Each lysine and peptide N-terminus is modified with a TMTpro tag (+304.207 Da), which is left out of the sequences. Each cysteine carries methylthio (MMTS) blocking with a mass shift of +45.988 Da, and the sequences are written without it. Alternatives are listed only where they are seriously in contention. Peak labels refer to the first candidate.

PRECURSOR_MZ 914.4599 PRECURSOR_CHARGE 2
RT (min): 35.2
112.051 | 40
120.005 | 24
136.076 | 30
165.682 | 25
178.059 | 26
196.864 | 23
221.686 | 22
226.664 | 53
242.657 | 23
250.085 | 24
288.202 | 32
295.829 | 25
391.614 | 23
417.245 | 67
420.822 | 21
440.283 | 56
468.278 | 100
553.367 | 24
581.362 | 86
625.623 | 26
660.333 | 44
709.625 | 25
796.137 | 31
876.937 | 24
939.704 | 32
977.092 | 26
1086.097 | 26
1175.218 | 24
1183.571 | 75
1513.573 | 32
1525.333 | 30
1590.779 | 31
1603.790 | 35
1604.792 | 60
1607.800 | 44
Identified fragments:
288.202 → y2
417.245 → y3
660.333 → y5
468.278 → b1
581.362 → b2
1183.571 → y10-CH4SO
440.283 → a1
553.367 → a2
136.076 → Imm-Y
Proposed sequence: YLPQNM[Oxidation]TQDELR, probability 75%
Neutral mass: 1826.905 Da

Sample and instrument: The biological material was derived from Homo sapiens. Experimental condition: strain: LNCaP; material: nuclear lysate. enzyme=trypsin. Data were collected with HCD fragmentation on Orbitrap Exploris 480.